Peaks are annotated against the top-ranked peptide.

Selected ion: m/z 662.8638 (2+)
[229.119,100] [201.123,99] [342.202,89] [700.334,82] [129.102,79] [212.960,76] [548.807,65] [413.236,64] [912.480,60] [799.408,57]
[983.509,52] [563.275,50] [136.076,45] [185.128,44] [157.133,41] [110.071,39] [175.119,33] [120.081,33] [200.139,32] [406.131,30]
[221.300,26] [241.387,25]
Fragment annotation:
b2: 229.119
a2: 201.123
b3: 342.202
y6: 700.334
y1-H2O: 129.102
y10^2: 548.807
b4: 413.236
y8: 912.480
y7: 799.408
y9: 983.509
y5: 563.275
internal LA: 185.128
internal LA-CO: 157.133
imm H: 110.071
Peptide candidates:
#1 DILALVHSSQNK	near certain
Modified residues: none
Chemical formula: C57H97N17O19
Theoretical neutral mass: 1323.7147 Da
Precursor mass error: -1.2 ppm

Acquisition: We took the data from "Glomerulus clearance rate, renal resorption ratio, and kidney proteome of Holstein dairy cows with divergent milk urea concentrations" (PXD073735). The origin of the sample is Bos taurus. Recorded for this sample: strain: German Holstein; material: kidney cortex and medulla; medium: total mixed ration, 15% crude protein. Digestion of the proteins employed trypsin. What were the spectra measured on? Q Exactive HF.